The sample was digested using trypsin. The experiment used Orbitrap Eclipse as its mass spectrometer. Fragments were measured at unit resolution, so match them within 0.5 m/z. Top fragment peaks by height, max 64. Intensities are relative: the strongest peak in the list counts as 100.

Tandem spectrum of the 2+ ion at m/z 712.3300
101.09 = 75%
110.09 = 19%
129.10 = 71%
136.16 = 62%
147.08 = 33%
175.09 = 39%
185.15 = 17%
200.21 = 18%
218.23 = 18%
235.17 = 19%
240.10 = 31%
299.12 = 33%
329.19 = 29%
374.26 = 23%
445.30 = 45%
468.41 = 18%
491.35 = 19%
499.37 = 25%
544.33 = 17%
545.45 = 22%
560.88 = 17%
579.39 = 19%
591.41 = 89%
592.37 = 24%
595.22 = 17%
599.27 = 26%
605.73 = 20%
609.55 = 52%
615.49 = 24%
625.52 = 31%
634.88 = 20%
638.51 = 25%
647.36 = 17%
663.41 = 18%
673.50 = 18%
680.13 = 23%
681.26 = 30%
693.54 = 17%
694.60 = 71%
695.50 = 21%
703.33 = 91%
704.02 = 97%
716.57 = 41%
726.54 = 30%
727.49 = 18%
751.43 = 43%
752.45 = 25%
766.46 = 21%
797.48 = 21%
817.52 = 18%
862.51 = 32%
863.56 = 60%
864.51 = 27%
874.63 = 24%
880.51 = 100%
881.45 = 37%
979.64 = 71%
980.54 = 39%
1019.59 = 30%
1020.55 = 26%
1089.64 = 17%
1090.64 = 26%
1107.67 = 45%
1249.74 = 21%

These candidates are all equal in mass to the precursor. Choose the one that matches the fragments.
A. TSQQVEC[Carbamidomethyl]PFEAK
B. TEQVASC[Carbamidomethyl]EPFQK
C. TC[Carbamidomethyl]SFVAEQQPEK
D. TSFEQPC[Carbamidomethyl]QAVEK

Answer A: TSQQVEC[Carbamidomethyl]PFEAK. Compare the matched b and y ions: 10 for A, 1 for B, 2 for C and 2 for D.

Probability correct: 99%
Ions assigned:
147.08: y1+
218.23: y2+
591.41: y5+
751.43: y6+
880.51: y7+
979.64: y8+
1107.67: y9+
445.30: b4+
544.33: b5+
673.50: b6+
129.10: y1-H2O+
200.21: y2-H2O+
329.19: y3-H2O+
1089.64: y9-H2O+
1090.64: y9-NH3+
545.45: y9-H2O++
299.12: b3-H2O+
703.33: prec-H2O++
592.37: y5+ isotope
752.45: y6+ isotope
881.45: y7+ isotope
980.54: y8+ isotope